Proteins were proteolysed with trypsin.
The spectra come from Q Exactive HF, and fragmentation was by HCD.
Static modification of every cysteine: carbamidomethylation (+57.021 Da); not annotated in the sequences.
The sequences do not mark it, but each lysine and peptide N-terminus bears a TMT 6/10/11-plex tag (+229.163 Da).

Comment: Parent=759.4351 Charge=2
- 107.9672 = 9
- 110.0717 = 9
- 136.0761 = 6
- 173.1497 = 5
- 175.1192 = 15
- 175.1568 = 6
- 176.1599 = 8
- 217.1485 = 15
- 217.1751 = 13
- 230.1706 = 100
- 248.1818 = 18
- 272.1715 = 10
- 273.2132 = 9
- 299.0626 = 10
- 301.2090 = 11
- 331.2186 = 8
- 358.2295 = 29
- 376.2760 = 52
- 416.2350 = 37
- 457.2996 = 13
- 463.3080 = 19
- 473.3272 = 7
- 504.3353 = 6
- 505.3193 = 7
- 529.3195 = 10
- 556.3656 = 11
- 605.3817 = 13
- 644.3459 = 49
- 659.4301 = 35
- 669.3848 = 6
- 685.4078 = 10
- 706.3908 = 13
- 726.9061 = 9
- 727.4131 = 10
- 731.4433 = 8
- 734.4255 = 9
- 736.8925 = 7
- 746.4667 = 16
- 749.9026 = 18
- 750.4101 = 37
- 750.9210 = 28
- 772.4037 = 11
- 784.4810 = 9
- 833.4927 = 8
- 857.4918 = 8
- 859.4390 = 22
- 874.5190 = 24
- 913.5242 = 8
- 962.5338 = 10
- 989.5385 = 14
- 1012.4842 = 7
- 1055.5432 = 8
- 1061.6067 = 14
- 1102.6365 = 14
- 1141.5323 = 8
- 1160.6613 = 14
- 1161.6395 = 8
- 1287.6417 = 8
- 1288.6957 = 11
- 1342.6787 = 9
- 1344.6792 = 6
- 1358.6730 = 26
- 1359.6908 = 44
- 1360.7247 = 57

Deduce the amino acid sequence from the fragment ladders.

The precursor, m/z 759.4351 with charge state 2+, has neutral mass 1516.856 Da.

The y-ion series, read from the C-terminus, with a start of 19.018 (water plus a proton):
y1 376.2760: +357.2582 = K(+229.16)
y2 463.3080: +87.0320 = S
y4 659.4301: +196.1221 = a gap that could be P + V
y5 746.4667: +87.0366 = S
y6 874.5190: +128.0523 = Q
y7 989.5385: +115.0195 = D
y8 1102.6365: +113.0980 = L/I
The whole peptide (MH+) lies 415.23 above the last y ion, matching a gap that could be W, or A + D, or E + G, after taking off the terminal +229.16

b series read N-terminus first; origin at a proton (1.007):
b1 301.2090: +300.2017 = A with the terminal +229.16
b2 416.2350: +115.0260 = D
b3 529.3195: +113.0845 = L/I
b4 644.3459: +115.0264 = D
b5 772.4037: +128.0578 = Q
b6 859.4390: +87.0353 = S

Putting the steps together: ADLDQS[196.1221]SK. This is not a full sequence. I and L are not distinguished.

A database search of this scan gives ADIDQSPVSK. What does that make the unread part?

PV weighs 196.121, for the gap of 196.1221.
The whole peptide comes to 1516.850 Da, against 1516.856 measured.

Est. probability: 99%
Fragment ions: cleaved tag 230.1706, y(1) 376.2760, b(4) 644.3459, b(2) 416.2350, y(4) 659.4301, parent-NH3²⁺ 750.9210, y(6) 874.5190, b(6) 859.4390, y(2) 463.3080, y(5) 746.4667, y(8) 1102.6365, y(7) 989.5385, b(5) 772.4037, b(1) 301.2090, b(3) 529.3195, a(1) 273.2132, y(6)-NH3 857.4918
Another precursor seems to contribute: QVVEVETQK (2+, m/z 759.45): b(2) 457.2996, y(2) 504.3353, b(3) 556.3656, y(3) 605.3817, b(4) 685.4078, y(4) 734.4255, b(5) 784.4810, y(5) 833.4927, b(6) 913.5242, y(6) 962.5338, y(7) 1061.6067